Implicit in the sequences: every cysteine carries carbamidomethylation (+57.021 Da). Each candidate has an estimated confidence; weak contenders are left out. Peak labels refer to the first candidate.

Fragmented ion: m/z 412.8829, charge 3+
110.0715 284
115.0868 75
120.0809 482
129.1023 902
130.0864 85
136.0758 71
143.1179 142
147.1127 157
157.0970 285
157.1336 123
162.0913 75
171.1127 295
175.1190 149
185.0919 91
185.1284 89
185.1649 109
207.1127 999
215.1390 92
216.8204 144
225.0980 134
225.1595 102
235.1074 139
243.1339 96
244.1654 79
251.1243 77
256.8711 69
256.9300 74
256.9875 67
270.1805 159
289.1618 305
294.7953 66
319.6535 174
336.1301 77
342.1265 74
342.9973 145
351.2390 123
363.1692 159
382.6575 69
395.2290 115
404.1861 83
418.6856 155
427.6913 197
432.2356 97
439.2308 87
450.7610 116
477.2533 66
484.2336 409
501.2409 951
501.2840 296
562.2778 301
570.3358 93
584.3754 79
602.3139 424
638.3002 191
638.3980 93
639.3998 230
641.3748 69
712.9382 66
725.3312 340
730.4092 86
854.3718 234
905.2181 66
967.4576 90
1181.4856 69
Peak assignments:
501.2409	y5
484.2336	y9++
725.3312	y7
289.1618	y3
562.2778	y11++
171.1127	b2
110.0715	immonium H
854.3718	y8
427.6913	y8++
638.3002	y6
319.6535	y6++
363.1692	y7++
270.1805	b3
418.6856	y8-H2O++
175.1190	y1
143.1179	a2
967.4576	y9
404.1861	y4
251.1243	y5++
Putative peptide: IGVLESHPDGGR, 99%
PTMs: none | Molecular formula: C52H85N17O18 | Monoisotopic mass: 1235.6258 Da | Precursor error: +0.8 ppm | Matched intensity: 40% | Bonds covered: 10 of 11 | Stretches of unproven order: none

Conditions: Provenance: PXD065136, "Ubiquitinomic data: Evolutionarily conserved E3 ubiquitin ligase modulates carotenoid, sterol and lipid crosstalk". The biological source of the sample is Phaffia rhodozyma. Sample conditions: strain: CBS 6938; material: cells; time: 12 h culture; extract: K-ε-GG ubiquitin remnant peptide enrichment. The digesting enzyme was trypsin. Instrument: Q Exactive HF-X, HCD.